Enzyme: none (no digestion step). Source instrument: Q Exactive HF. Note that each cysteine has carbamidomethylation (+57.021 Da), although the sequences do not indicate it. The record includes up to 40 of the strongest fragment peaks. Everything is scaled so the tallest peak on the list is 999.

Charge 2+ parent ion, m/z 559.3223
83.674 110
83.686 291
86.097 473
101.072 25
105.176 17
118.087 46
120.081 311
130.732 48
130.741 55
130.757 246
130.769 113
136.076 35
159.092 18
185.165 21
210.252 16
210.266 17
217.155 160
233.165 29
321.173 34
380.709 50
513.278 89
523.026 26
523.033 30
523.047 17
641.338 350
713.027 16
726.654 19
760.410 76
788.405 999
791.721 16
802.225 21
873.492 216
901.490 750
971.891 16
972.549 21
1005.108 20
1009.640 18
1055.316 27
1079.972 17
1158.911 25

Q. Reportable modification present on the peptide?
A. The answer is no.

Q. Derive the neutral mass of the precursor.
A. Multiplying (m/z − 1.00728) by 2 gives a neutral mass of 1116.630 Da.

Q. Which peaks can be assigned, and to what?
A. y1 +V = 118.087, y2 +V = 217.155, b4 = 513.278, b5 +Q = 641.338, b5^2 = 321.173, b6 +F = 788.405, b7 +L = 901.490, a6 = 760.410, a7 = 873.492, imm L/I = 86.097, imm Q = 101.072, imm F = 120.081

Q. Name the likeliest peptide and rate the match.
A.
1. RQIDQFLVV (prob. 99%)

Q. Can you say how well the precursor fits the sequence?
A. The error is +0.8 ppm relative to the theoretical m/z of 559.3218.

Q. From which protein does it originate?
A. Metastasis-associated protein MTA2 (MTA2, O94776), residues 188 to 196; number of other genes with the same peptide: 1.

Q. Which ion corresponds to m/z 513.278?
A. m/z: 513.278 | Ion: b4 | Description: the first 4 residues (RQID), charge 1+